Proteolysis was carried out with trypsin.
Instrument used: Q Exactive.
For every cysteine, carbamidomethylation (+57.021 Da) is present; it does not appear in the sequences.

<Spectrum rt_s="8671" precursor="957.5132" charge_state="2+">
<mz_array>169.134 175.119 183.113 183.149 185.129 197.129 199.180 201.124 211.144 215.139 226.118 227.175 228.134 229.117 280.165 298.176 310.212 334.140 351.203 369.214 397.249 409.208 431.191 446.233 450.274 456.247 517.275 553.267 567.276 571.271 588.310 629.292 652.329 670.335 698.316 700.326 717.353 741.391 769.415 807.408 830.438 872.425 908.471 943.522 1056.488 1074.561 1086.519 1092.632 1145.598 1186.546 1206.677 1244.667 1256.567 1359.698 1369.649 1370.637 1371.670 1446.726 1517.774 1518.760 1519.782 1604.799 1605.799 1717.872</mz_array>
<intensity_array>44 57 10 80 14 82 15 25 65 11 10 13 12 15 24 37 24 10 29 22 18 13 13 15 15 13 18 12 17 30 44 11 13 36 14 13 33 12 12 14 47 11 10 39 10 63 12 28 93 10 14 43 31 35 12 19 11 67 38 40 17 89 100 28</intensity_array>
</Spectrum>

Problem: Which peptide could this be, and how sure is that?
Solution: VPISASDVAMLLEAAGVDR
Reliability: 0.99

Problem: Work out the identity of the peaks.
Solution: 169.134 a2 | 175.119 y1 | 183.113 internal IS-H2O | 183.149 internal PI-CO | 197.129 b2 | 199.180 internal LL-CO | 201.124 internal IS | 211.144 internal PI | 227.175 internal LL | 228.134 internal AGV | 280.165 internal PIS-H2O | 298.176 internal PIS | 310.212 b3 | 369.214 internal PISA | 397.249 b4 | 446.233 y4 | 450.274 b5-H2O | 456.247 internal PISAS | 517.275 y5 | 571.271 internal PISASD | 588.310 y6 | 652.329 b7-H2O | 670.335 b7 | 700.326 y7-NH3 | 717.353 y7 | 769.415 b8 | 830.438 y8 | 943.522 y9 | 1074.561 y10 | 1145.598 y11 | 1244.667 y12 | 1359.698 y13 | 1446.726 y14 | 1517.774 y15 | 1604.799 y16 | 1605.799 y16 isotope | 1717.872 y17

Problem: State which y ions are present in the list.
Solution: y1, y4, y5, y6, y7, y8, y9, y10, y11, y12, y13, y14, y15, y16 and y17.

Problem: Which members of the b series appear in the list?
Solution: b2, b3, b4, b7 and b8.